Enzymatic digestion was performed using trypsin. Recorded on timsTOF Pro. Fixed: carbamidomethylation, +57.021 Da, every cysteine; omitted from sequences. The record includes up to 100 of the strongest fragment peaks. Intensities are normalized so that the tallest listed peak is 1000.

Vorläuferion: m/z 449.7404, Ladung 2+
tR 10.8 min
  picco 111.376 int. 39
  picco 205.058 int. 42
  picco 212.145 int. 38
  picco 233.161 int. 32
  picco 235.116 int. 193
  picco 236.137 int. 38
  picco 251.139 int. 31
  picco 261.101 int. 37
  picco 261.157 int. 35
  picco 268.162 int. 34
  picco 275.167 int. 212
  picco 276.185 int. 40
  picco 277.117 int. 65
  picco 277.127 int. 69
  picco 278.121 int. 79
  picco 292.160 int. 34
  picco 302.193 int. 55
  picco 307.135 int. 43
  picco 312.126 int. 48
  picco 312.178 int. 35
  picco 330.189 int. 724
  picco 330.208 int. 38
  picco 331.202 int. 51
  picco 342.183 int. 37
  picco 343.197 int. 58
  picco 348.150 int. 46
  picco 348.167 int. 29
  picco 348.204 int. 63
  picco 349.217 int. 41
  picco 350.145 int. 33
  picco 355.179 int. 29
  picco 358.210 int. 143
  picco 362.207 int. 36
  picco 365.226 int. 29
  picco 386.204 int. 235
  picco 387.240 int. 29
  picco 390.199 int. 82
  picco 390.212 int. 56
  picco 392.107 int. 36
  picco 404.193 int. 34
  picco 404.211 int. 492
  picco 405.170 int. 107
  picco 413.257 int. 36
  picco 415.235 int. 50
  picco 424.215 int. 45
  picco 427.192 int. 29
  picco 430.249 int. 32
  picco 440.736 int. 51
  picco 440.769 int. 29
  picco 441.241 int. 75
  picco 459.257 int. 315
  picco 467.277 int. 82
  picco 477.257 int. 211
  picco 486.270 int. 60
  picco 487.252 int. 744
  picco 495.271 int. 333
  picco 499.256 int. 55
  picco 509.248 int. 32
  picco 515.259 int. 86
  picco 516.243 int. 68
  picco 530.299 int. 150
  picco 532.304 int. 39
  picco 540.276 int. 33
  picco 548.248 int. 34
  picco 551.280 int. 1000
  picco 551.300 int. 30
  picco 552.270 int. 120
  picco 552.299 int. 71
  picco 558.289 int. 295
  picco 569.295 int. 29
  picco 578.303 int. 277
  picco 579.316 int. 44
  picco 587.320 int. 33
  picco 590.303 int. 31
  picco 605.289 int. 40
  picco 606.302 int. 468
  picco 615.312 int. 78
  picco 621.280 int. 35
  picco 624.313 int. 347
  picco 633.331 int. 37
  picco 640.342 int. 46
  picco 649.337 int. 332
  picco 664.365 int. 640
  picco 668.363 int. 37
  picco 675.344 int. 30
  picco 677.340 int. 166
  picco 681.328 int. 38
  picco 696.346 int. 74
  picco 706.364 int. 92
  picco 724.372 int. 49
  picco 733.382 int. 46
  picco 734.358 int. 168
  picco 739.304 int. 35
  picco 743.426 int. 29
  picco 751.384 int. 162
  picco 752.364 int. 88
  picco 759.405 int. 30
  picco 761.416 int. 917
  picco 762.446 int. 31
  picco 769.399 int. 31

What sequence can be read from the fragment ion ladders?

At charge 2+, a precursor m/z of 449.7404 gives a neutral mass of 897.466 Da.

y series, read from the C-terminus, beginning at water plus a proton (19.018):
y 275.167: +256.149 = possibly K + Q
y 404.211: +129.044 = E
y 551.280: +147.069 = F
y 664.365: +113.085 = L/I
y 761.416: +97.051 = P
Gap between the last y ion and the whole peptide (MH+): 137.06 = H

In the b series, reading runs from the N-terminus and begins at a proton (1.007):
b2 235.116: +234.109 = possibly A + Y, or F + S, or H + P
b3 348.204: +113.088 = L/I
b4 495.271: +147.067 = F
b5 624.313: +129.042 = E
b 752.364: +128.051 = possibly Q, or A + G
From: last b ion; to: whole peptide (MH+ - H2O); difference: 128.10 = K

The steps fix HPLFE{128.051}K, where a mass stands for residues that they leave open. I and L are not distinguished.

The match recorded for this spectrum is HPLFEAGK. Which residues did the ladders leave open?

128.051 Da is AG, whose residues add up to 128.059.
The whole peptide comes to 897.471 Da, against 897.466 measured.

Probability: 99%
Assigned peaks: 235.116 -> b2, 261.157 -> internal-LF, 275.167 -> y3, 277.117 -> internal-FE, 330.189 -> b3-H2O, 348.204 -> b3, 358.210 -> internal-PLF, 386.204 -> y4-H2O, 390.199 -> internal-LFE, 404.211 -> y4, 440.736 -> precursor-H2O++, 467.277 -> a4, 477.257 -> b4-H2O, 487.252 -> internal-PLFE, 495.271 -> b4, 551.280 -> y5, 558.289 -> internal-PLFEA, 606.302 -> b5-H2O, 615.312 -> internal-PLFEAG, 624.313 -> b5, 664.365 -> y6, 677.340 -> b6-H2O, 724.372 -> a7, 734.358 -> b7-H2O, 752.364 -> b7, 761.416 -> y7